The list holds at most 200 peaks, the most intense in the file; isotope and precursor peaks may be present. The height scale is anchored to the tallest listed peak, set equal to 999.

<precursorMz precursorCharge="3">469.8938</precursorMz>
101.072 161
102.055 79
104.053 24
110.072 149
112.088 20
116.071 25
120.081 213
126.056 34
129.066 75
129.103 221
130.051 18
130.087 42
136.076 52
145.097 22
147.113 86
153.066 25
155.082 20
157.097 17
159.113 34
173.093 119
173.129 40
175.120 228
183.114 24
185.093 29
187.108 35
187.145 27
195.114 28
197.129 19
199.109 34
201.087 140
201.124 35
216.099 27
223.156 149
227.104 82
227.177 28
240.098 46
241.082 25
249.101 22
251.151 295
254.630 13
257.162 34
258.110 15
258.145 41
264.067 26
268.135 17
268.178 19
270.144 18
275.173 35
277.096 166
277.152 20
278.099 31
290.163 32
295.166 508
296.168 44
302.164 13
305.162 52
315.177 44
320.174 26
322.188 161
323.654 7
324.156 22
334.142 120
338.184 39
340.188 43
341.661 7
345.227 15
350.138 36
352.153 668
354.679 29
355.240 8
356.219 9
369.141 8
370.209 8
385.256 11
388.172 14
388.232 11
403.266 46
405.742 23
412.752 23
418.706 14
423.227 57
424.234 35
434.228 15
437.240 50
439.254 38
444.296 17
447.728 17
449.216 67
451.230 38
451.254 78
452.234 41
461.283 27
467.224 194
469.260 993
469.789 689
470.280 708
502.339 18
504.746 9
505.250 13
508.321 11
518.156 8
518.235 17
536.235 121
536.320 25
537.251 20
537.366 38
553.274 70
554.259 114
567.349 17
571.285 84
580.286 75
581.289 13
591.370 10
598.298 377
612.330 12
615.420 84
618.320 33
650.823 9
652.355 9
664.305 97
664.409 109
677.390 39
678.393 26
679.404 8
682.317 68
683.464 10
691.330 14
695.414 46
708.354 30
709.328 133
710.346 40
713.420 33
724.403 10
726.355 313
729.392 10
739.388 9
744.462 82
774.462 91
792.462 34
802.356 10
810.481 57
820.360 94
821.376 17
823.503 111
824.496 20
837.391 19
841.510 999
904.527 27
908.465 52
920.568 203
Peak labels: 101.072 [imm(Q)] | 102.055 [imm(E)] | 110.072 [imm(H)] | 112.088 [imm(R-NH3)] | 120.081 [imm(F)] | 175.120 [y_1] | 223.156 [a_2] | 251.151 [b_2] | 305.162 [y_2-NH3] | 320.174 [b_3-H2O] | 322.188 [y_2] | 338.184 [b_3] | 341.661 [b_6^2] | 354.679 [y_5-H2O^2] | 418.706 [y_6-H2O^2] | 449.216 [b_4-H2O] | 452.234 [y_3-NH3] | 467.224 [b_4] | 554.259 [b_5] | 580.286 [y_4-H2O] | 581.289 [y_4-H2O isotope] | 598.298 [y_4] | 664.305 [b_6-H2O] | 682.317 [b_6] | 708.354 [y_5-H2O] | 709.328 [y_5-NH3] | 726.355 [y_5] | 837.391 [y_6-NH3]
Candidates, best first:
* HISESQQEFFR (prob. 99%)
Mods: none
Calculated mass: 1406.6579 Da
Precursor error: +1.2 ppm
Intensity explained: 26%
Bonds covered: 8 of 10
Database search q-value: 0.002
Measured neutral mass: 1406.660 Da

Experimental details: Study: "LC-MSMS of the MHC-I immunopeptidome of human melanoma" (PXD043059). Species: Homo sapiens. The sample: extract: MHC class I immunoprecipitated peptides. Measurement was carried out with no protease digestion. Instrument = orbitrap.